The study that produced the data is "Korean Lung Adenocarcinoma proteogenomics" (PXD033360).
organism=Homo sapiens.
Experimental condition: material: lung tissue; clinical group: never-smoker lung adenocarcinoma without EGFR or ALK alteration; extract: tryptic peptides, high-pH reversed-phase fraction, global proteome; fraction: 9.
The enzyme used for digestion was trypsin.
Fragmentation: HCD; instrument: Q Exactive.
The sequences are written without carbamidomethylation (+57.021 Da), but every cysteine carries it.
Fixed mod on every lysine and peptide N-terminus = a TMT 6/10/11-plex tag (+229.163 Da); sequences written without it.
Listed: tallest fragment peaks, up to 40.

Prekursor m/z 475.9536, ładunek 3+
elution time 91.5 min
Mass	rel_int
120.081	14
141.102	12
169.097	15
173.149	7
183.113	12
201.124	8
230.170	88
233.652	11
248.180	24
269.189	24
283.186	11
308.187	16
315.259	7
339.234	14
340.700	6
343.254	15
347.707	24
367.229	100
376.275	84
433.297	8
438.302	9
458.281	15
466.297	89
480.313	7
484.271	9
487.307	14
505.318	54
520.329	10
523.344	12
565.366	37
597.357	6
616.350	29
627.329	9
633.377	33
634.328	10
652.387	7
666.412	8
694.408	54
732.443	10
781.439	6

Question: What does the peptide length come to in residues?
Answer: It contains 8 residues.

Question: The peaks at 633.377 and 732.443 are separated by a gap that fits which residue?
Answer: The gap equals 99.066 and corresponds to valine (V), which has a residue mass of 99.068.

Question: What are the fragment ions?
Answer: y1 376.275 | y2 505.318 | y3 633.377 | y4 732.443 | b1 367.229 | b2 466.297 | b2++ 233.652 | b3 565.366 | b3++ 283.186 | b4 694.408 | b4++ 347.707 | y2-H2O 487.307 | y3-NH3 616.350 | y3-H2O++ 308.187 | a1 339.234 | a2 438.302 | a4 666.412 | whole tag 230.170

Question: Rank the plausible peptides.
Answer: HVVEVQEK
Conf.: very high
Other possibilities: none in contention

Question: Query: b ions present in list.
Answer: b1, b2, b3 and b4.